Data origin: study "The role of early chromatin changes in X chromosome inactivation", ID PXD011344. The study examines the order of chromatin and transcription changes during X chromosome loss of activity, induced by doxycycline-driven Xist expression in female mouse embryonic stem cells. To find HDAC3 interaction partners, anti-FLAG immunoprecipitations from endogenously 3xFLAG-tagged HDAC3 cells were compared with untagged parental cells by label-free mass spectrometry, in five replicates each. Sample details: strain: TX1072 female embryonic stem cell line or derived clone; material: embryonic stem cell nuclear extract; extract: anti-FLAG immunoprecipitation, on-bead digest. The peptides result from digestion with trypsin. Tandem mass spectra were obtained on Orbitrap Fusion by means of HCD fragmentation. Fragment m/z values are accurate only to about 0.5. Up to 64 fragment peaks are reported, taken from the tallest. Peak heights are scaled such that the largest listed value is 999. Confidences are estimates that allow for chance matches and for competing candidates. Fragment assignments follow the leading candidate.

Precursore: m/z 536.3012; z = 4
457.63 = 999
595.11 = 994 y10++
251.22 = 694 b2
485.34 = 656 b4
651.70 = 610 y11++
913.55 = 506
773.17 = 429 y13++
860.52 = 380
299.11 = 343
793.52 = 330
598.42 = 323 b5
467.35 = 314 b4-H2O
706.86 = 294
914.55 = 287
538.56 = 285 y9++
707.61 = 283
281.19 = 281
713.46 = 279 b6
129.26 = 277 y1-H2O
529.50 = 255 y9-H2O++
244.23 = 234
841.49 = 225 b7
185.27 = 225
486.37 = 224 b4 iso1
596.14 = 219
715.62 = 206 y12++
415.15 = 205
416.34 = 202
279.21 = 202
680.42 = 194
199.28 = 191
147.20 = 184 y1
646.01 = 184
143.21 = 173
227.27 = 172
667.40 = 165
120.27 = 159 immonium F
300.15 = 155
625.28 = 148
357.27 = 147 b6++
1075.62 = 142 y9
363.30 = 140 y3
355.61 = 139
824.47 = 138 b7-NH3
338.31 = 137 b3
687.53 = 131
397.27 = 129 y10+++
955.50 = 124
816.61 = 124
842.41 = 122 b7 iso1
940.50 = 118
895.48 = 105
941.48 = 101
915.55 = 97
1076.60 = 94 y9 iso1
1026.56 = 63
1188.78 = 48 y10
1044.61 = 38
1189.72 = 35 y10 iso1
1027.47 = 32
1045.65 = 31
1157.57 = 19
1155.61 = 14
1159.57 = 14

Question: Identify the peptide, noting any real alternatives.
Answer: {"HLSFIDQLIEDKKVLSEK": "99%"}

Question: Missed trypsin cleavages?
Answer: Count: 2. Location: after K12 and K13.